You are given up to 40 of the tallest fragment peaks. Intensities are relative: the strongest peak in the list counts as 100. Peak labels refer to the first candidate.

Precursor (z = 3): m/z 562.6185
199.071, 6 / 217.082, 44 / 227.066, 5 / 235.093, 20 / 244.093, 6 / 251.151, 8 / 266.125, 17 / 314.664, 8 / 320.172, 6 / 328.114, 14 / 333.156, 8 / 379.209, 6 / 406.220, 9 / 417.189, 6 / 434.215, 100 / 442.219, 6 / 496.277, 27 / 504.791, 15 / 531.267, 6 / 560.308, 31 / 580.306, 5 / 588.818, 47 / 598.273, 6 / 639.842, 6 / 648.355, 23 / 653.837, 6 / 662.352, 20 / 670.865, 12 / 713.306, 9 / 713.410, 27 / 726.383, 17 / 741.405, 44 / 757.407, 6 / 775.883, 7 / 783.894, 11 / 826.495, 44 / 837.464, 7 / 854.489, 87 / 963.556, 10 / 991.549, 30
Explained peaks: {"y2 +DT": 235.093, "b2 +RY": 320.172, "b3 +N": 434.215, "b4 +P": 531.267, "b5 2+ +P": 314.664, "b6 +I": 741.405, "b7 +I": 854.489, "b8 +H": 991.549, "b8 2+": 496.277, "b9 2+ +Q": 560.308, "b10 2+ +G": 588.818, "b11 2+ +F": 662.352, "b12 2+ +Q": 726.383, "b13 2+ +D": 783.894, "y2-H2O": 217.082, "b3-NH3": 417.189, "b7-NH3": 837.464, "b10-NH3 2+": 580.306, "b11-NH3 2+": 653.837, "a3": 406.220, "a6": 713.410, "a7": 826.495, "a8": 963.556, "internal QD": 244.093, "internal IH": 251.151, "internal HQ": 266.125, "internal QGF": 333.156, "internal IHQ": 379.209}
Top candidate: RYNPPIIHQGFQDT (secure, 99%)
Calculated monoisotopic mass: 1684.8322 Da
Mass error: +0.9 ppm
Cleavages seen: 12 of 13
Source protein: C-C motif chemokine 6 (Ccl6, P27784)
Protein positions: 33-46
Species: Mus musculus
Observed mass: 1684.834 Da

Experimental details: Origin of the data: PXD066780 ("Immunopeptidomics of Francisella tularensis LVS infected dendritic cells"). No protease step here; the peptides were measured undigested. The peptides were measured on Q Exactive.